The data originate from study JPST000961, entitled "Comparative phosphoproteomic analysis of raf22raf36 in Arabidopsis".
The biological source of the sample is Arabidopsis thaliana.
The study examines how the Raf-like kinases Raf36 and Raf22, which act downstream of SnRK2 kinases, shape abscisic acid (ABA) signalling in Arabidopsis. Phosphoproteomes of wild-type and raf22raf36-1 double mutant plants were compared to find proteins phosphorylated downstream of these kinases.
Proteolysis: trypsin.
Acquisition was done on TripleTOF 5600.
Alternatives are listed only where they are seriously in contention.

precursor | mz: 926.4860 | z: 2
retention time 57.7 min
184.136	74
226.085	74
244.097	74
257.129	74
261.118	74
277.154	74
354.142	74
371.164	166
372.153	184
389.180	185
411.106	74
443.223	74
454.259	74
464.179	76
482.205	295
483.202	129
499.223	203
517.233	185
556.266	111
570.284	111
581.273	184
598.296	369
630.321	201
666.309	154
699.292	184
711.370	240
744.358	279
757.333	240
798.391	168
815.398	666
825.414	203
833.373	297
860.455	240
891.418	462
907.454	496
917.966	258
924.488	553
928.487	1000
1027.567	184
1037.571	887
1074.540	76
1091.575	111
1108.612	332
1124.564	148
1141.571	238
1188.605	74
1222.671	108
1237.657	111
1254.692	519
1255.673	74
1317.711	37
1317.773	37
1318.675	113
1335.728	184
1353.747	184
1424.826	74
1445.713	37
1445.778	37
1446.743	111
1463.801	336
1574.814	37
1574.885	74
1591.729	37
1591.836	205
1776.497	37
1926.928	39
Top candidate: QNANAVLNVIANLQQQN (98%)
Modified residues: none
Calculated mass: 1850.9599 Da
Share of listed intensity explained: 78%
Cleavages seen: 12 of 16
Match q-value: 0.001
Protein match: Aspartyl protease AED3 (AED3, O04496)
Location: 413-429
Organism: Arabidopsis thaliana
Specificity: one end was not made by the enzyme
Stretches of unproven order: Q1-N4, Q16-N17
Fragment assignments:
y2 261.118
y3 389.180
y4 517.233
y5 630.321
y6 744.358
y7 815.398
y8 928.487
y9 1027.567
y10 1141.571
y11 1254.692
y12 1353.747
y13 1424.826
b5 499.223
b6 598.296
b7 711.370
b8 825.414
b9 924.488
b10 1037.571
b11 1108.612
b12 1222.671
b13 1335.728
b14 1463.801
b15 1591.836
y2-17 244.097
y3-18 371.164
y3-17 372.153
y7-17 798.391
y10-17 1124.564
y11-17 1237.657
b2-17 226.085
b5-17 482.205
b6-17 581.273
b9-17 907.454
b11-17 1091.575
b13-18 1317.711
b13-17 1318.675
b14-18 1445.778
b14-17 1446.743
b15-17 1574.814
parent-17^2 917.966
int(QQ) 257.129
b5-17 13C 483.202